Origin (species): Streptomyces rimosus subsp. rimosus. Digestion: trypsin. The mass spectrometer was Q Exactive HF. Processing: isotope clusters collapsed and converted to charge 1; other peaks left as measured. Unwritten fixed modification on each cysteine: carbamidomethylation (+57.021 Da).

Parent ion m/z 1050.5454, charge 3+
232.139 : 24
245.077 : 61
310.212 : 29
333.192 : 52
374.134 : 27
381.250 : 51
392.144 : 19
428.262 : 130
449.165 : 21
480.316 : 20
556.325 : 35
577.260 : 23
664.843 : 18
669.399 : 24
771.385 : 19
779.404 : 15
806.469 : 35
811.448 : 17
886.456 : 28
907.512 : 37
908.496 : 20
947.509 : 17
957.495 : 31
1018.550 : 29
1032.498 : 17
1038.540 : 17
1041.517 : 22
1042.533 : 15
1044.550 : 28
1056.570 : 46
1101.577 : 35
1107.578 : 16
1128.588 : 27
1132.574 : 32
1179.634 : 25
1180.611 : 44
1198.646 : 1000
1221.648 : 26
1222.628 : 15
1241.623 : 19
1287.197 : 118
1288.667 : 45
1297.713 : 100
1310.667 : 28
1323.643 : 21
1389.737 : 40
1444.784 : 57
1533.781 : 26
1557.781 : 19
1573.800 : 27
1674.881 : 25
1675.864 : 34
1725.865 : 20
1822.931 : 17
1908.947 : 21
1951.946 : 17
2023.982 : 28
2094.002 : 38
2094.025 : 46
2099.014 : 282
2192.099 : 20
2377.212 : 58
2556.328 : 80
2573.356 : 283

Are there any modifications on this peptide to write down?
Negative.

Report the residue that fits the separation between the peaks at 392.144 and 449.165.
The gap equals 57.021 and corresponds to glycine (G), which has a residue mass of 57.021.

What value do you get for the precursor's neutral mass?
3148.614 Da, the result of (m/z minus 1.00728) times 3.

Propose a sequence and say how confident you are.
EDFGKPVIAVANSFTEFVPGHTHLQPVGR (confidence 0.99)

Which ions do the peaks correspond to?
- 232.139: y2
- 428.262: y4
- 556.325: y5
- 669.399: y6
- 806.469: y7
- 907.512: y8
- 1044.550: y9
- 1101.577: y10
- 1198.646: y11
- 1297.713: y12
- 1444.784: y13
- 1573.800: y14
- 1674.881: y15
- 1908.947: y17
- 2094.025: y19
- 1132.574: y21^2
- 2377.212: y22
- 2573.356: y24
- 1287.197: y24^2
- 245.077: b2
- 392.144: b3
- 449.165: b4
- 577.260: b5
- 886.456: b8
- 957.495: b9
- 1056.570: b10
- 664.843: b13^2
- 1951.946: b18
- 1180.611: y11-H2O
- 1038.540: y19-H2O^2
- 2556.328: y24-NH3
- 374.134: b3-H2O
- 1310.667: b13-H2O
- 1288.667: b24-H2O^2
- 310.212: PVI internal
- 333.192: FGK internal
- 381.250: PVIA internal
- 480.316: PVIAV internal

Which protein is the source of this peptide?
Dihydroxy-acid dehydratase (ilvD, A0ABY3Z167), residues 40 to 68.

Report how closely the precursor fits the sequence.
Computed m/z 1050.5437, giving +1.6 ppm error.

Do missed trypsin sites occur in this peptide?
None present.